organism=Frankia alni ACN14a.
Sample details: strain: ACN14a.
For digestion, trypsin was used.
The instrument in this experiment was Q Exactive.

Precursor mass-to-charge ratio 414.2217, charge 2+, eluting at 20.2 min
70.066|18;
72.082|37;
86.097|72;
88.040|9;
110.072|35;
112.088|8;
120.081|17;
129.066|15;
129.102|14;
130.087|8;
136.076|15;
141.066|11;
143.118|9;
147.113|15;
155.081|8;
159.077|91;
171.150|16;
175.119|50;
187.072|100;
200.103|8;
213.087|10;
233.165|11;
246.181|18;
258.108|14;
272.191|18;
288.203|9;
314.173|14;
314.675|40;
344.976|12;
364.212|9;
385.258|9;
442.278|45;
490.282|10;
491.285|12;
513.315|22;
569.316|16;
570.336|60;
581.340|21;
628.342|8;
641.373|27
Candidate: DAAGAGPLR
Est. probability: 99%
Other candidates: none close
Mods: none; Chemical formula: C34H58N12O12; Precursor mass error: -1.0 ppm; Share of listed intensity explained: 60%; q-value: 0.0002; From protein: Pyridoxal phosphate phosphatase (FRAAL5187, Q0RFB9); Residues: 6-14; Species: Frankia alni; Neutral mass: 826.429 Da
Labelled peaks: [(70.066, "imm P"), (86.097, "imm L/I"), (88.040, "a1"), (112.088, "imm R-NH3"), (129.066, "internal AG"), (155.081, "internal GP"), (159.077, "a2"), (175.119, "y1"), (187.072, "b2"), (200.103, "internal AAG"), (258.108, "b3"), (288.203, "y2"), (385.258, "y3"), (442.278, "y4"), (513.315, "y5"), (570.336, "y6"), (641.373, "y7")]